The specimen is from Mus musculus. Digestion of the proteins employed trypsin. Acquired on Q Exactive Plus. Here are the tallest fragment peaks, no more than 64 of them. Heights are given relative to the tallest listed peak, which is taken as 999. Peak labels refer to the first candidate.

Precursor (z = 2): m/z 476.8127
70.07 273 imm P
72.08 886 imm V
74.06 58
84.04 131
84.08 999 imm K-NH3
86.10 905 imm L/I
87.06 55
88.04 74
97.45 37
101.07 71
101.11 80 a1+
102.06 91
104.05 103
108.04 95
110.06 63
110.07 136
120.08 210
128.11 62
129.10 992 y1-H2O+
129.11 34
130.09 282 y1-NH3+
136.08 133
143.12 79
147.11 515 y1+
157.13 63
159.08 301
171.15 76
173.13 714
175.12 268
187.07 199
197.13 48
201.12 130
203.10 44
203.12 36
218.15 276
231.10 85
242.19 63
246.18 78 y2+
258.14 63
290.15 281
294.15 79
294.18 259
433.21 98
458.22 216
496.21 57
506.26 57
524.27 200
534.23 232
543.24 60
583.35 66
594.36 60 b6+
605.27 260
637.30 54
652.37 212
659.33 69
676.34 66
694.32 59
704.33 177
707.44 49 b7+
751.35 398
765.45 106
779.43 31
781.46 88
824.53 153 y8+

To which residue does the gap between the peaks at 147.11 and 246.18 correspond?
Difference 99.07, in line with valine (V) (residue mass 99.07).

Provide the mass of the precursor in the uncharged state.
The m/z less the proton mass (1.00728), all multiplied by 2, is 951.611 Da.

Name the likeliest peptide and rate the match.
KPASPLIVK
Certainty: 98%
Lower-ranked matches: none found

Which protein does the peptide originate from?
G protein-regulated inducer of neurite outgrowth 3 (Gprin3, Q8BWS5), residues 528 to 536.